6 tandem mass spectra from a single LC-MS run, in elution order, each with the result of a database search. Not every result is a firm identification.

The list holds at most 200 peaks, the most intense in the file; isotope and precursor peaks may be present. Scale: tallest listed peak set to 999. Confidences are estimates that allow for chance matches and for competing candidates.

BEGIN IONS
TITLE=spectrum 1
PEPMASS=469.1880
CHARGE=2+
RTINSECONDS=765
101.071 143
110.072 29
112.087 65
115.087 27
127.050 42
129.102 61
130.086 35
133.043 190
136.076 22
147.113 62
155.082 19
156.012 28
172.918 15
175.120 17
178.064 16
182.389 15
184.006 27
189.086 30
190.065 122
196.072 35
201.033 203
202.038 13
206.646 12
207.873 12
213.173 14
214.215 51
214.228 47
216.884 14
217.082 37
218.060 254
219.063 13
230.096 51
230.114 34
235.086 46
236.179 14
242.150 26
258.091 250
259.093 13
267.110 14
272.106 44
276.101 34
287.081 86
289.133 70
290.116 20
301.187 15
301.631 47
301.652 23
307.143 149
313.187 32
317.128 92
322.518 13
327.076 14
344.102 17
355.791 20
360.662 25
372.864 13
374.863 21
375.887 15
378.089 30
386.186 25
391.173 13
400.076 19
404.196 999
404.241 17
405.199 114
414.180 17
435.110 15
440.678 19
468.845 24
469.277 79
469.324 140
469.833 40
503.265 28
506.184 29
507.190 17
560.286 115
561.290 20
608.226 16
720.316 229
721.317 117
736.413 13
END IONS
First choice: GC[Carbamidomethyl]C[Carbamidomethyl]GVPC[Carbamidomethyl]K
Estimated confidence: 99%
Precursor error: -0.1 ppm
Cleavages seen: 7 of 7
Residues the ladder does not order: none
Explained peaks: 147.113 -> y1, 307.143 -> y2, 404.196 -> y3, 503.265 -> y4, 560.286 -> y5, 720.316 -> y6, 360.662 -> y6++, 440.678 -> y7++, 218.060 -> b2, 378.089 -> b3, 435.110 -> b4, 129.102 -> y1-H2O, 130.086 -> y1-NH3, 289.133 -> y2-H2O, 290.116 -> y2-NH3, 386.186 -> y3-H2O, 190.065 -> a2, 230.096 -> internal PC[Carbamidomethyl]-CO, 258.091 -> internal PC[Carbamidomethyl], 317.128 -> internal C[Carbamidomethyl]GV, 414.180 -> internal C[Carbamidomethyl]GVP, 133.043 -> Imm-C(cam), 219.063 -> b2 13C, 259.093 -> internal PC[Carbamidomethyl] 13C, 405.199 -> y3 13C, 561.290 -> y5 13C, 721.317 -> y6 13C

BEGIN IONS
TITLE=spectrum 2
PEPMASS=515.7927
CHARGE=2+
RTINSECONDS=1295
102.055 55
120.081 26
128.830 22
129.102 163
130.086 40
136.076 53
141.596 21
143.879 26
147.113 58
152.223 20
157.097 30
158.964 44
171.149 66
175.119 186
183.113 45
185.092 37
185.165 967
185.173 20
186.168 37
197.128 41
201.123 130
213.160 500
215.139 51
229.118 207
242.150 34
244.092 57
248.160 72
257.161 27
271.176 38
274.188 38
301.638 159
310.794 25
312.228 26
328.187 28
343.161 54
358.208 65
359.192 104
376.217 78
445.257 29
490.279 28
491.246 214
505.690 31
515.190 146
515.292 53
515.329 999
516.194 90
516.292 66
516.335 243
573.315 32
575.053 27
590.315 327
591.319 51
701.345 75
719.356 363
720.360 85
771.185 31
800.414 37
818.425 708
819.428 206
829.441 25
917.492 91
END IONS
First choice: LVVEVDQTK
Estimated confidence: 99%
Precursor error: +0.2 ppm
Cleavages seen: 8 of 8
Residues the ladder does not order: none
Explained peaks: 147.113 -> y1, 248.160 -> y2, 376.217 -> y3, 491.246 -> y4, 590.315 -> y5, 719.356 -> y6, 818.425 -> y7, 917.492 -> y8, 213.160 -> b2, 312.228 -> b3, 129.102 -> y1-H2O, 130.086 -> y1-NH3, 358.208 -> y3-H2O, 359.192 -> y3-NH3, 701.345 -> y6-H2O, 800.414 -> y7-H2O, 185.165 -> a2, 201.123 -> internal VE-CO, 229.118 -> internal VE, 244.092 -> internal DQ, 328.187 -> internal VVE, 343.161 -> internal VDQ, 102.055 -> Imm-E, 186.168 -> a2 13C, 591.319 -> y5 13C, 720.360 -> y6 13C, 819.428 -> y7 13C

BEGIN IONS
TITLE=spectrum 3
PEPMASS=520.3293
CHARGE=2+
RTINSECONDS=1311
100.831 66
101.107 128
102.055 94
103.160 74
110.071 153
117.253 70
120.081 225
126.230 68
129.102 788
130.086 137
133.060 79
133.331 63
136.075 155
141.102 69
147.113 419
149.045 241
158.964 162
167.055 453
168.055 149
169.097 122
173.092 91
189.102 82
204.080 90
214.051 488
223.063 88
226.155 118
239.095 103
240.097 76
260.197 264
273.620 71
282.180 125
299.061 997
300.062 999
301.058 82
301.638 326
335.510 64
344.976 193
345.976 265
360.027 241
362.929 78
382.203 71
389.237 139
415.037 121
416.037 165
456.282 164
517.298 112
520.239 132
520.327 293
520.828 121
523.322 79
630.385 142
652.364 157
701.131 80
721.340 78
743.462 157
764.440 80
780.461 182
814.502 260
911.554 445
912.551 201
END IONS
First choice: KPALLQEIK
Estimated confidence: 99%
Precursor error: +0.3 ppm
Cleavages seen: 8 of 8
Residues the ladder does not order: none
Explained peaks: 147.113 -> y1, 260.197 -> y2, 389.237 -> y3, 517.298 -> y4, 630.385 -> y5, 743.462 -> y6, 814.502 -> y7, 911.554 -> y8, 456.282 -> y8++, 226.155 -> b2, 780.461 -> b7, 129.102 -> y1-H2O, 130.086 -> y1-NH3, 101.107 -> a1, 520.327 -> precursor++, 282.180 -> internal PAL, 523.322 -> internal PALLQ, 652.364 -> internal PALLQE, 102.055 -> Imm-E, 520.828 -> precursor++ 13C, 912.551 -> y8 13C

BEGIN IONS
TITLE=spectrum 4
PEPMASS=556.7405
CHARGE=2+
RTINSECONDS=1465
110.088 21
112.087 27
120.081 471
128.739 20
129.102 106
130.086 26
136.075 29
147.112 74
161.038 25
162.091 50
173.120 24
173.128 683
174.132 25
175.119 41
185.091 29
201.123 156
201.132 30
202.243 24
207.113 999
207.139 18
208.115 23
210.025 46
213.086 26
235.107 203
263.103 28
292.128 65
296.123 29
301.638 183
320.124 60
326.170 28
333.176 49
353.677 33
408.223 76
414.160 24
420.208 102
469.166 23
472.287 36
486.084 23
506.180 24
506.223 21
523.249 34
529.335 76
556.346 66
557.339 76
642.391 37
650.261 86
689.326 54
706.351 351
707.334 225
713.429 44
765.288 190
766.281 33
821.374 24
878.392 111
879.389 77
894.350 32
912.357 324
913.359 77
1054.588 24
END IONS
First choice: SLFDDDSGEK
Estimated confidence: 95%
Precursor error: -0.5 ppm
Cleavages seen: 6 of 9
Residues the ladder does not order: S1-L2, G8-E9
Explained peaks: 147.112 -> y1, 333.176 -> y3, 420.208 -> y4, 650.261 -> y6, 765.288 -> y7, 912.357 -> y8, 201.123 -> b2, 129.102 -> y1-H2O, 130.086 -> y1-NH3, 894.350 -> y8-H2O, 173.128 -> a2, 120.081 -> Imm-F, 174.132 -> a2 13C, 913.359 -> y8 13C

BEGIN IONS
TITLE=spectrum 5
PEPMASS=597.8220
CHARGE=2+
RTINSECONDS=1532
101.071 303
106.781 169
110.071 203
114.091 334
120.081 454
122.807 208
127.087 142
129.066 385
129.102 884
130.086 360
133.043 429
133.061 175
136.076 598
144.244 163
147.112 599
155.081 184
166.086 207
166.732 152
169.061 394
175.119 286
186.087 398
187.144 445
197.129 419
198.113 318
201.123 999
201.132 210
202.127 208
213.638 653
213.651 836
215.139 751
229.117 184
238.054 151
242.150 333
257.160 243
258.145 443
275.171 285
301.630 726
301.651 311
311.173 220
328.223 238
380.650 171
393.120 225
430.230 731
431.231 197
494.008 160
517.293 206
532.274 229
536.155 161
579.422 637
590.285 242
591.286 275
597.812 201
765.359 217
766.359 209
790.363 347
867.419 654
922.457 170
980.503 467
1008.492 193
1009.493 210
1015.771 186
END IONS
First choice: unidentified

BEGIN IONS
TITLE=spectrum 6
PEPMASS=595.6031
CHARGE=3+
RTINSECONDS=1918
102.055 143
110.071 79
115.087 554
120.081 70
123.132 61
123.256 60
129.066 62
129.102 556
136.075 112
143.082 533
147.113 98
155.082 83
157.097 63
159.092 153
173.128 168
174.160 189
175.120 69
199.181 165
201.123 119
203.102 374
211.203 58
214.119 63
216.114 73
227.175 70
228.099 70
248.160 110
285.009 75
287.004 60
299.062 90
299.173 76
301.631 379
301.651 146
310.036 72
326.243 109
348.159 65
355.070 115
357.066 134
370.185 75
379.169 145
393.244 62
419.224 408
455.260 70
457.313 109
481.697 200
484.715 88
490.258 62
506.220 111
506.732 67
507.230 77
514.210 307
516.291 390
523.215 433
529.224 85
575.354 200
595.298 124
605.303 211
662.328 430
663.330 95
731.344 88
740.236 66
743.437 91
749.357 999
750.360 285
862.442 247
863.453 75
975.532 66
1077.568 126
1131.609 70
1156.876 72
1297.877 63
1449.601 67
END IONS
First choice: not identified

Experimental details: The sample comes from Xenopus laevis. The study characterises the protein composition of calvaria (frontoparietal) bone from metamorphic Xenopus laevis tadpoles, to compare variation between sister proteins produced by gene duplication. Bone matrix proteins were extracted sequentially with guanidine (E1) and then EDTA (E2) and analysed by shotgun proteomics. Recorded for this sample: material: calvaria bone (frontoparietal); time: stage NF60 (metamorphic tadpole). Digest: trypsin. The spectra come from Q Exactive HF-X, and fragmentation was by HCD.